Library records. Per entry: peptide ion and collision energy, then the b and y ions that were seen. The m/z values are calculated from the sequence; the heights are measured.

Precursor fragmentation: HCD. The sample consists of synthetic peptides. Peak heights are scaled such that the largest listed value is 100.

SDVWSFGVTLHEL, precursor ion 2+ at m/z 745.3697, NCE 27
* 132.102   7 <y1>
* 203.066   13 <b2>
* 302.135   43 <b3>
* 398.203   35 <y3>
* 488.214   24 <b4>
* 511.287   17 <y4>
* 575.246   18 <b5>
* 594.806   8 <y10^2+>
* 612.335   40 <y5>
* 711.404   13 <y6>
* 768.425   54 <y7>
* 915.493   53 <y8>
* 1002.525   100 <y9>
* 1188.605   42 <y10>

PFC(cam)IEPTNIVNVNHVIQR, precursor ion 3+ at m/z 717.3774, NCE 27
* 175.119   10 <y1>
* 245.128   46 <b2>
* 303.178   8 <y2>
* 405.159   54 <b3>
* 416.262   13 <y3>
* 490.275   10 <y8^2+>
* 515.330   8 <y4>
* 518.243   21 <b4>
* 539.809   5 <y9^2+>
* 647.286   28 <b5>
* 652.389   8 <y5>
* 653.373   5 <y11^2+>
* 703.897   5 <y12^2+>
* 752.423   100 <y13^2+>
* 766.432   26 <y6>
* 816.944   38 <y14^2+>
* 865.500   18 <y7>
* 873.487   36 <y15^2+>
* 953.502   69 <y16^2+>
* 959.429   13 <b8>
* 979.543   36 <y8>
* 1027.036   13 <y17^2+>
* 1072.513   8 <b9>
* 1078.612   31 <y9>
* 1503.839   5 <y13>

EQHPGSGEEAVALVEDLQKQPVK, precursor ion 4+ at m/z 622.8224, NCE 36
* 147.113   48 <y1>
* 243.154   3 <y6^3+>
* 246.181   13 <y2>
* 258.108   4 <b2>
* 343.234   95 <y3>
* 395.167   52 <b3>
* 411.672   6 <b8^2+>
* 420.769   6 <y7^2+>
* 471.293   16 <y4>
* 476.194   11 <b9^2+>
* 478.282   20 <y8^2+>
* 511.712   16 <b10^2+>
* 542.803   38 <y9^2+>
* 549.242   3 <b5>
* 561.247   4 <b11^2+>
* 592.338   82 <y10^2+>
* 599.388   38 <y5>
* 636.274   5 <b6>
* 648.880   59 <y11^2+>
* 684.398   100 <y12^2+>
* 693.295   14 <b7>
* 727.446   29 <y6>
* 733.932   21 <y13^2+>
* 769.451   16 <y14^2+>
* 822.338   43 <b8>
* 840.530   30 <y7>
* 951.380   47 <b9>
* 955.557   47 <y8>
* 1022.417   65 <b10>
* 1084.600   81 <y9>
* 1121.486   5 <b11>
* 1183.668   40 <y10>
* 1192.523   5 <b12>
* 1296.752   8 <y11>
* 1367.789   5 <y12>

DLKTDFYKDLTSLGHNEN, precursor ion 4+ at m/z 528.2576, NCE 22
* 133.061   18 <y1>
* 229.118   6 <b2>
* 342.159   14 <y6^2+>
* 357.213   4 <b3>
* 385.675   9 <y7^2+>
* 447.563   8 <b11^3+>
* 458.261   4 <b4>
* 513.248   3 <y13^3+>
* 514.268   8 <b13^3+>
* 563.774   8 <b9^2+>
* 570.227   46 <y5>
* 573.288   7 <b5>
* 616.976   12 <b16^3+>
* 620.316   31 <b10^2+>
* 659.990   100 <b17^3+>
* 670.840   32 <b11^2+>
* 683.311   14 <y6>
* 714.356   54 <b12^2+>
* 720.356   7 <b6>
* 770.343   14 <y7>
* 883.420   15 <b7>

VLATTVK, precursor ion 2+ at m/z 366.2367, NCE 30
* 147.113   55 <y1>
* 213.160   25 <b2>
* 246.181   41 <y2>
* 347.229   24 <y3>
* 448.277   27 <y4>
* 519.314   100 <y5>
* 632.398   37 <y6>

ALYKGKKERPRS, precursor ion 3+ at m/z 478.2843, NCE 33
* 185.128   11 <b2>
* 258.156   2 <y4^2+>
* 359.204   2 <y3>
* 450.772   2 <y7^2+>
* 479.283   49 <y8^2+>
* 515.305   1 <y4>
* 543.331   49 <y9^2+>
* 624.862   100 <y10^2+>
* 681.404   6 <y11^2+>

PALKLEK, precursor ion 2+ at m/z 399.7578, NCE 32
* 147.113   33 <y1>
* 169.097   69 <b2>
* 276.155   20 <y2>
* 282.181   21 <b3>
* 315.713   2 <y5^2+>
* 326.705   2 <b6^2+>
* 351.231   7 <y6^2+>
* 389.239   53 <y3>
* 410.276   12 <b4>
* 517.334   32 <y4>
* 523.360   10 <b5>
* 630.419   61 <y5>
* 652.403   10 <b6>
* 701.456   100 <y6>

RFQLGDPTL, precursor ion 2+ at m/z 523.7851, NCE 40
* 132.102   18 <y1>
* 233.150   7 <y2>
* 330.202   6 <y3>
* 432.235   12 <b3>
* 545.319   5 <b4>
* 602.341   12 <b5>
* 717.368   100 <b6>
* 915.468   4 <b8>